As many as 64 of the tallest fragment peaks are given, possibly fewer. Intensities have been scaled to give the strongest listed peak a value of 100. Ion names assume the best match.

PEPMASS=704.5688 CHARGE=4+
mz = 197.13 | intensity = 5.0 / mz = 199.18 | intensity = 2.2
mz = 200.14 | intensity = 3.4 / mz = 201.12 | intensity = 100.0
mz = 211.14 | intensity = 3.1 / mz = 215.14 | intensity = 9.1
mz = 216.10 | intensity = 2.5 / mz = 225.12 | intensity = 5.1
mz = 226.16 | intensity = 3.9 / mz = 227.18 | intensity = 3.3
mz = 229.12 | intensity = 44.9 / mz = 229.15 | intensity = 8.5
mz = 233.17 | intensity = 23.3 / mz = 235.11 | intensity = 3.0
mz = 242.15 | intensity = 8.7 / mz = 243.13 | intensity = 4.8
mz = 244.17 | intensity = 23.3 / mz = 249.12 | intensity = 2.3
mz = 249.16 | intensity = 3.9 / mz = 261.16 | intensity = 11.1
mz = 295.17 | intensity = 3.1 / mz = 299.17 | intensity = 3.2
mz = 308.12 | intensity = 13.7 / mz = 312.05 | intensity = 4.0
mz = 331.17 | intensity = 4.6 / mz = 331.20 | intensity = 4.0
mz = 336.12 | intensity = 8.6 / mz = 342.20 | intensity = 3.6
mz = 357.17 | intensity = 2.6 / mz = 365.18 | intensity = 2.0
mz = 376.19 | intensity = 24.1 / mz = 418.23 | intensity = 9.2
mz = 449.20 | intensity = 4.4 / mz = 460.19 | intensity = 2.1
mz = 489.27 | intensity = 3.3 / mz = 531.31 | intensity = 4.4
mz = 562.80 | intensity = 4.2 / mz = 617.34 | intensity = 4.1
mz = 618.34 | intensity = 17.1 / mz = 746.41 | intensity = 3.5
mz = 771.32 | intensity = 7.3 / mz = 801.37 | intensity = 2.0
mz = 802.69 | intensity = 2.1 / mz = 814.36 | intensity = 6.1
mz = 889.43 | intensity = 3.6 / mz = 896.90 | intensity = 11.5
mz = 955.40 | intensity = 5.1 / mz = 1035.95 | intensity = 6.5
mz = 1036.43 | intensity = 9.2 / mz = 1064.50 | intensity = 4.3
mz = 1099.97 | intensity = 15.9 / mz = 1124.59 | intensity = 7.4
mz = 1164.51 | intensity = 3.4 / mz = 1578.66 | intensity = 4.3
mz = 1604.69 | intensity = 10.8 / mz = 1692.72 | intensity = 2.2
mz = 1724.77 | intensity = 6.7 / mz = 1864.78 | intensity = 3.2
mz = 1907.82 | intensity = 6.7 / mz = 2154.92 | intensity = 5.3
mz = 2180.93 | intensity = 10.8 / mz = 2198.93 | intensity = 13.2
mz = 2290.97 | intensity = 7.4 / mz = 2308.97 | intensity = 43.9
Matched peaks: nothing assigned
Assignment: unassigned

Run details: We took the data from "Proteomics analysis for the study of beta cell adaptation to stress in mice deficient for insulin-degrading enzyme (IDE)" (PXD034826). Taxonomy: Mus musculus. Conditions of this sample: strain: NOD; material: pancreatic islets. Enzyme used for proteolysis: trypsin. Spectra were acquired on timsTOF. These are deconvoluted peaks, so an ion of higher charge, the precursor included, can appear at its 1+ m/z.